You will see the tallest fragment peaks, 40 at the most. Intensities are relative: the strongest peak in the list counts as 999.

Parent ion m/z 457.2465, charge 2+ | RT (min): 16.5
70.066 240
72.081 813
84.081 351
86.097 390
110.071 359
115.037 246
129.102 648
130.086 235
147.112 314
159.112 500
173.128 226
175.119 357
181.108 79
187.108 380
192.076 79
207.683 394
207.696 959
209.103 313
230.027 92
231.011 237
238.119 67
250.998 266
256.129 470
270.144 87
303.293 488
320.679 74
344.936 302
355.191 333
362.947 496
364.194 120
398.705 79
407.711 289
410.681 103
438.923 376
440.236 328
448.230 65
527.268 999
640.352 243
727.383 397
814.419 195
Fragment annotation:
m/z 527.268: y5
m/z 72.081: imm V
m/z 159.112: a2
m/z 256.129: b3-H2O
m/z 727.383: y7
m/z 86.097: imm L/I
m/z 187.108: b2
m/z 110.071: imm H
m/z 175.119: y1
m/z 355.191: y7-H2O++
m/z 440.236: y4
m/z 209.103: internal AH
m/z 407.711: y8++
m/z 640.352: y6
m/z 814.419: y8
m/z 364.194: y7++
m/z 181.108: internal AH-CO
m/z 398.705: y8-H2O++
m/z 320.679: y6++
Proposed peptides:
#1 VSSLSGAHR, 99%
Modified residues: none
Mass error: +0.8 ppm
Explained intensity: 52%
Bonds covered: 6 of 8
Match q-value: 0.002
Species: Mus musculus
Order taken from the database: G6-H8

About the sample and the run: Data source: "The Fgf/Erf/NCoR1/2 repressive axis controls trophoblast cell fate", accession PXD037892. Taxonomy: Mus musculus. Sample details: strain: TSGFP trophoblast stem cell line; material: trophoblast stem cells; genotype: Tbl1x-3xFlag overexpression; treatment: PD0325901; dose: 3 µM; extract: anti-FLAG co-immunoprecipitation of nuclear extract, on-bead digest; method: Q Exactive HF. Enzymatic digestion was performed using trypsin. Peptides were fragmented with HCD.